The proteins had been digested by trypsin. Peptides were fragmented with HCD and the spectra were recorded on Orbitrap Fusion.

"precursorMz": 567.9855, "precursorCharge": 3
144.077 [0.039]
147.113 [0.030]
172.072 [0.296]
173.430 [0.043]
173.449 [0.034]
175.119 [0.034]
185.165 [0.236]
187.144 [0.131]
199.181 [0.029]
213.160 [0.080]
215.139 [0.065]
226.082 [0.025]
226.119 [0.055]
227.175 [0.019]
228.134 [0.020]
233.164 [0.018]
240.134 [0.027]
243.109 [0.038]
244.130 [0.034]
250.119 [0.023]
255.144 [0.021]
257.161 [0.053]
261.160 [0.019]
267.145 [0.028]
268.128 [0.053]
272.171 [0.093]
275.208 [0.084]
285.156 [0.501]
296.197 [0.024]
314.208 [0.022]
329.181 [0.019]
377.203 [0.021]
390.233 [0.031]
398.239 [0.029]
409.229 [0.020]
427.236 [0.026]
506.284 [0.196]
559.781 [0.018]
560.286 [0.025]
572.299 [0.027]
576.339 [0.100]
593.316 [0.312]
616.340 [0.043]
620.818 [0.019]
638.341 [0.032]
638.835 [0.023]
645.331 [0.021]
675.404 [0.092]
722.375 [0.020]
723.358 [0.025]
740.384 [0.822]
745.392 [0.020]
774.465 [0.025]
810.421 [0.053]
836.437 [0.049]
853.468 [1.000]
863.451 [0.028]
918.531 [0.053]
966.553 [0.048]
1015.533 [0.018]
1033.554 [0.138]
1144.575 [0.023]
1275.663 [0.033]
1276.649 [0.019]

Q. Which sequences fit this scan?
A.
#1 VITLNQN[Deamidated]GSVVSVDKK, probability 0.99

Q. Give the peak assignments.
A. 147.11 y1, 185.17 a2, 213.16 b2, 275.21 y2, 296.20 b3-H2O, 314.21 b3, 390.23 y3, 572.30 y11-H2O++, 576.34 y5, 638.34 y12++, 675.40 y6, 745.39 y14++, 774.47 y7, 918.53 y9, 1015.53 y10-H2O, 1033.55 y10, 1144.58 y11-NH3, 1275.66 y12

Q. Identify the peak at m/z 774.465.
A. That peak, m/z 774.465, is y7: the last 7 residues (VVSVDKK), charge 1+.

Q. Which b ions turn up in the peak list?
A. b2 and b3.

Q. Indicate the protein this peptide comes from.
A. Endonuclease MutS2 (mutS2, Q189Q3), residues 652 to 667.

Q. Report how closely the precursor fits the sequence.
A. Referenced to the computed m/z of 567.9842, the error is +2.2 ppm.